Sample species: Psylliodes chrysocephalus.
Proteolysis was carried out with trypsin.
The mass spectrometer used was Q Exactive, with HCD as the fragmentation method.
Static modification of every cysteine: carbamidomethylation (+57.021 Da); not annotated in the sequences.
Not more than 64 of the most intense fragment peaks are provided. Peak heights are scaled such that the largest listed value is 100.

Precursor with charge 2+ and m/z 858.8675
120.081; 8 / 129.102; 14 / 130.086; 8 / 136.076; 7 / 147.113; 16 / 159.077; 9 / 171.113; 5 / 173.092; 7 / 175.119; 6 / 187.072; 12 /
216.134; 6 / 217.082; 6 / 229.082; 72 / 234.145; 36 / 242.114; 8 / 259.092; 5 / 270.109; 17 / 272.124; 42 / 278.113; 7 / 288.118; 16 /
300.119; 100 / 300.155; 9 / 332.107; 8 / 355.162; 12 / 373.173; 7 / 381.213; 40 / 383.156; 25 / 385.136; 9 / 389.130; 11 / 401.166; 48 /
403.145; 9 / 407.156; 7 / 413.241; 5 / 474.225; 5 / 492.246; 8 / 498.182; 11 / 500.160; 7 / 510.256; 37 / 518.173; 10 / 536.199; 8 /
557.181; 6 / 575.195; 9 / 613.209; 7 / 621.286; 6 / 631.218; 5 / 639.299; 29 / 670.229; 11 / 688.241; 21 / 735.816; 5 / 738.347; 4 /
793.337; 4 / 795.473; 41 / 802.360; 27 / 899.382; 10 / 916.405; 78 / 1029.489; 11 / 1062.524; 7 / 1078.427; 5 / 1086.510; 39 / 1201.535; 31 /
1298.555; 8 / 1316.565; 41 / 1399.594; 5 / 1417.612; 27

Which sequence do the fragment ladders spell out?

A precursor at m/z 858.8675 with charge 2+ means a neutral mass of 1715.720 Da.

We read the y series from the C-terminus, starting from water plus a proton (19.018):
y1 147.113: +128.095 = K
y2 234.145: +87.032 = S
y3 381.213: +147.068 = F
y4 510.256: +129.043 = E
y5 639.299: +129.043 = E
y6 802.360: +163.061 = Y
y7 916.405: +114.045 = N
y8 1029.489: +113.084 = L/I
y9 1086.510: +57.021 = G
y10 1201.535: +115.025 = D
y11 1316.565: +115.030 = D
y12 1417.612: +101.047 = T
Taking the last y ion from MH+ leaves 299.12 = a gap, not read here

b series | from N-terminus | start H+ (1.007):
b2 229.082: +228.075 = a gap (could be M + P, or N + N, in either order)
b3 300.119: +71.037 = A
b4 401.166: +101.047 = T
b6 631.218: +230.052 = maybe D + D
b7 688.241: +57.023 = G
b? 1078.427: +390.186 = a gap, not read here

These steps get as far as [228.075]ATDDGLNYEEFSK, leaving the gaps open. Any L could be I.

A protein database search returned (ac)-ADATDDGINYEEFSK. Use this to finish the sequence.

228.075 = (ac)-AD (calculated 228.075)
The peptide's calculated mass is 1715.716 Da.

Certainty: 99%
Labelled peaks:
120.081 Imm-F
129.102 y(1)-H2O
130.086 y(1)-NH3
136.076 Imm-Y
147.113 y(1)
159.077 internal DA-CO
171.113 internal GI
173.092 internal AT
187.072 internal DA
216.134 y(2)-H2O
217.082 internal TD
229.082 b(2)
234.145 y(2)
259.092 internal EE
270.109 internal DAT-H2O
272.124 a(3)
278.113 internal NY
288.118 internal DAT
300.119 b(3)
332.107 internal TDD
373.173 a(4)
381.213 y(3)
383.156 b(4)-H2O
389.130 internal TDDG
401.166 b(4)
403.145 internal DATD
407.156 internal NYE
492.246 y(4)-H2O
498.182 b(5)-H2O
510.256 y(4)
536.199 internal NYEE
613.209 b(6)-H2O
621.286 y(5)-H2O
631.218 b(6)
639.299 y(5)
670.229 b(7)-H2O
688.241 b(7)
735.816 y(13)-H2O++
793.337 y(14)-H2O++
802.360 y(6)
899.382 y(7)-NH3
916.405 y(7)
1029.489 y(8)
1078.427 b(10)
1086.510 y(9)
1201.535 y(10)
1298.555 y(11)-H2O
1316.565 y(11)
1399.594 y(12)-H2O
1417.612 y(12)